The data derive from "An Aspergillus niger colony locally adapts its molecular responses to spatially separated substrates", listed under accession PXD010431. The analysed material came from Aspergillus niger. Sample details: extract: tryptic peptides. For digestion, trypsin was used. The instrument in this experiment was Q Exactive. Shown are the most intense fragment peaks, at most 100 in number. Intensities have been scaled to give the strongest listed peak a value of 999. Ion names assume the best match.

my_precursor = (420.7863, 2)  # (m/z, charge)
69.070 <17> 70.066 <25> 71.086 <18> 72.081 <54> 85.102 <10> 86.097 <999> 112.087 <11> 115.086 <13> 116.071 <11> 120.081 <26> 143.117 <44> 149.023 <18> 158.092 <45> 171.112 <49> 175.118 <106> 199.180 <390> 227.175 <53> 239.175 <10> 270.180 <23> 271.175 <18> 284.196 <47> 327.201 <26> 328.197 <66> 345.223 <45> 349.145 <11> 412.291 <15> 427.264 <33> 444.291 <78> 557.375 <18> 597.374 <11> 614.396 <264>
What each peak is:
175.118 y1
345.223 y3
444.291 y4
557.375 y5
614.396 y6
227.175 b2
284.196 b3
158.092 y1-NH3
271.175 y2-NH3
328.197 y3-NH3
427.264 y4-NH3
597.374 y6-NH3
199.180 a2
143.117 internal IG-CO
171.112 internal IG
270.180 internal GLV
327.201 internal GLVG
72.081 imm V
86.097 imm L/I
112.087 imm R-NH3
Peptide call: LIGLVGLR
Chance of being right: 99%
Modifications: none; Monoisotopic mass: 839.5593 Da; Precursor error: -1.5 ppm; Bond coverage: 5 of 7; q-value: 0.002; Observed mass: 839.558 Da; Order taken from the database: G6-L7